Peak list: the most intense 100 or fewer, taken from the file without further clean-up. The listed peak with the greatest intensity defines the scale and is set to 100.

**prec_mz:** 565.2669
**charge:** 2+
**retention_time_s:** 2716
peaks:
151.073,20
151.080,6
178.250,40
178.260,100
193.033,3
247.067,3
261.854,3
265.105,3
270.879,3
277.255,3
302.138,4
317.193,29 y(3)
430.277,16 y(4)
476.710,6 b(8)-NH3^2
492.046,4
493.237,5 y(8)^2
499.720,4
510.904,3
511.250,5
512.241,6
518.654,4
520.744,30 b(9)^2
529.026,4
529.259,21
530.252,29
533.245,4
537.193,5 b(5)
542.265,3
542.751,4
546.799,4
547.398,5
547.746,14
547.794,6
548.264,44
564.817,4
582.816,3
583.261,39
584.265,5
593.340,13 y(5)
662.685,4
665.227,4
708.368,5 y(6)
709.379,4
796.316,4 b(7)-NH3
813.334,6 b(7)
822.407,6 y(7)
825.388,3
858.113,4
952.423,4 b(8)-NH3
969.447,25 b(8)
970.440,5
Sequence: GSYNDYLRAA (99%)
PTMs: none | Chemical formula: C49H72N14O17 | Error: -0.7 ppm | Matched intensity: 27% | Backbone bonds with an ion: 8 of 9 | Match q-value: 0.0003 | From protein: RNA-binding protein 14 (RBM14, Q96PK6) | Neutral mass: 1128.519 Da | Order not shown by the fragments: G1-S2

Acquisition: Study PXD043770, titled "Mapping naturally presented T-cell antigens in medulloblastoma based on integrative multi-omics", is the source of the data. The sample originates from Homo sapiens. Sample conditions: material: brain tumor tissue; clinical group: medulloblastoma; extract: HLA class I immunoprecipitation (W6/32). The peptides went into the measurement without being digested by a protease. Instrument used: Orbitrap Fusion Lumos. Fragmentation used: CID.